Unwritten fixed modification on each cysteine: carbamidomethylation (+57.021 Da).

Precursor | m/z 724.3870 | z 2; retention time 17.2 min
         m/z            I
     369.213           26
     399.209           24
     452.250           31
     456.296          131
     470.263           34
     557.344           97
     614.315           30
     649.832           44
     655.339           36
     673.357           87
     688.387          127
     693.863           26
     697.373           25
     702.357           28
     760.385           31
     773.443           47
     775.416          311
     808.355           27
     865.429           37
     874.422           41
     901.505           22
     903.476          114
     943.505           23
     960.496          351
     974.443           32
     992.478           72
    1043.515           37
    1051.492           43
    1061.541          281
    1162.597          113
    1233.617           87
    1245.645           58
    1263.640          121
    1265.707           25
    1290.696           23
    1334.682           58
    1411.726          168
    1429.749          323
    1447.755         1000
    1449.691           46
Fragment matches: 456.296 y4+; 557.344 y5+; 688.387 y6+; 775.416 y7+; 903.476 y8+; 960.496 y9+; 1061.541 y10+; 1162.597 y11+; 1263.640 y12+; 1334.682 y13+; 673.357 b7+; 760.385 b8+; 992.478 b10+; 1245.645 y12-H2O+; 369.213 b4-H2O+; 470.263 b5-H2O+; 655.339 b7-H2O+
Match: LATTTGQSMTPIAR
Assignment confidence: 0.99
Other possibilities: n/a
PTMs: none | Formula: C60H106N18O21S | Explained intensity: 48% | Bond coverage: 10 of 13 | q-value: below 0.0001

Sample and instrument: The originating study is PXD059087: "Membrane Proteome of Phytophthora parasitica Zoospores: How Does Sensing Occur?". This one is from Phytophthora nicotianae. Recorded for this sample: material: zoospore flagella membrane fraction; time: zoospore stage; medium: V8 liquid medium, then 2% water agar for 7 days, zoospores released in water; extract: membrane-enriched (Mem-PER), SDS-PAGE gel band in-gel tryptic digest. Proteolytic enzyme: trypsin. These spectra were measured on timsTOF Pro.